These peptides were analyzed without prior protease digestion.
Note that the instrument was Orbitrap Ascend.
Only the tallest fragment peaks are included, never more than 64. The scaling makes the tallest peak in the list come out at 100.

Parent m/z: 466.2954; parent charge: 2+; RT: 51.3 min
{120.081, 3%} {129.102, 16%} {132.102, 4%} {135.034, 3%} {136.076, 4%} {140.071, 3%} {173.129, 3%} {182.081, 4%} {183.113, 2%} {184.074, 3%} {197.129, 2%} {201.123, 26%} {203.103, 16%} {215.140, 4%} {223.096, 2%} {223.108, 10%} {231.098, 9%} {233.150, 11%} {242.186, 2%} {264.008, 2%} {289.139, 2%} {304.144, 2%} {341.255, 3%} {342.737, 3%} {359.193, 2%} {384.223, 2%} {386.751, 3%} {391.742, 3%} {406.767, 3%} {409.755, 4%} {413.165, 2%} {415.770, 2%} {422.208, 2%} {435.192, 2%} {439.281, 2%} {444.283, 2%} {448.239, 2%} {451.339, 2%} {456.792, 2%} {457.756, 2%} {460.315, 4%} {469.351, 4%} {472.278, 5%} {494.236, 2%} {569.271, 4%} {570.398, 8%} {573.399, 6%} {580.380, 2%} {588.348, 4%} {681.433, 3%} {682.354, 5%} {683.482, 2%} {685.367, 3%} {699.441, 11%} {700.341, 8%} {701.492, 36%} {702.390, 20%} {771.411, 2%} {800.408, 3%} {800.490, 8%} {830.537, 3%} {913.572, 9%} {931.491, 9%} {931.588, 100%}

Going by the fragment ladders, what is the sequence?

A precursor at m/z 466.2954 with charge 2+ means a neutral mass of 930.576 Da.

The y ladder begins at 19.018 (water plus a proton) and is read from the C-terminus:
y1 132.102: +113.084 = L/I
y2 233.150: +101.048 = T
y4 460.315: +227.165 = a mass that would fit K + V
y5 573.399: +113.084 = L/I
y6 701.492: +128.093 = K
y7 830.537: +129.045 = E
Step from the last y ion to MH+: 101.05 = T

Here is the b series, read from the N-terminus and starting from a proton (1.007):
b2 231.098: +230.091 = a mass that would fit E + T, or M + V
b3 359.193: +128.095 = K
b4 472.278: +113.085 = L/I
b6 699.441: +227.163 = a mass that would fit K + V
b7 800.490: +101.049 = T
Final b -> MH+ less water: 113.08 = L/I

These singly charged ions give only part of the sequence: TEKL[gap 227.163]TL. L stands for leucine or isoleucine, which have the same mass.

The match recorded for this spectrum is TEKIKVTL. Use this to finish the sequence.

227.163: KV, 227.163 by calculation
Calculated mass 930.575 Da; observed 930.576 Da.

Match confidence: 99%
Peak labels:
931.588: parent
701.492: y6
203.103: a2
699.441: b6
233.150: y2
231.098: b2
800.490: b7
573.399: y5
472.278: b4
132.102: y1
460.315: y4
469.351: internal KIKV
215.140: y2-H2O
342.737: y6-NH3++
681.433: b6-H2O
406.767: y7-H2O++
830.537: y7
391.742: b7-H2O++
341.255: internal IKV
359.193: b3
444.283: a4
415.770: y7++
683.482: y6-H2O